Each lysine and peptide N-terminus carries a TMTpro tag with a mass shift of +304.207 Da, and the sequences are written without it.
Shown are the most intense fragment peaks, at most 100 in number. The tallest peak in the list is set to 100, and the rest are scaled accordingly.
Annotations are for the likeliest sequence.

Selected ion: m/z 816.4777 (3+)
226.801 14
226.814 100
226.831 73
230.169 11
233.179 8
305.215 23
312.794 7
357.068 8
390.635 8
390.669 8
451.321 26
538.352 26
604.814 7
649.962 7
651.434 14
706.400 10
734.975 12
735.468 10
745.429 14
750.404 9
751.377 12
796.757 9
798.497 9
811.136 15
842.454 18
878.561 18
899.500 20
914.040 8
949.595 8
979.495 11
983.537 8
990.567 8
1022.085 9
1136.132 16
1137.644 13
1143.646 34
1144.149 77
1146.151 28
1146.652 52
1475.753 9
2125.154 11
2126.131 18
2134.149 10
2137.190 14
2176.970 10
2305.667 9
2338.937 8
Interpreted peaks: 451.321 is y1 | 538.352 is y2 | 651.434 is y3 | 878.561 is y5 | 949.595 is y6 | 734.975 is y8++ | 751.377 is b4 | 979.495 is b6 | 706.400 is b7++ | 842.454 is b10++ | 305.215 is tag ion
Peptide: TSEEVEKSANLLSK, 99%
Molecular formula: C88[13C]21H186N20[15N]6O35
Calculated mass: 2446.4101 Da
Error: +0.5 ppm
Share of listed intensity explained: 21%
Backbone bonds with an ion: 9 of 13
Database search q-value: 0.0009
Measured neutral mass: 2446.411 Da
Residues the ladder does not order: T1-E4, V5-E6

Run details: This sample is of Bdellovibrio bacteriovorus HD100 origin. Cell pellets boiled in SDS/DTT, SP3 cleanup, trypsin digestion, TMTpro 18-plex labelling with pooled reference, high-pH reversed-phase prefractionation into 9 pools, nano-LC C18 DDA on Orbitrap with HCD. Sample details: strain: HD100 and K-12 MG1655; material: cell pellet; genotype: wild type; medium: Ca/HEPES buffer. Digested with trypsin. Instrument: Orbitrap Fusion Lumos.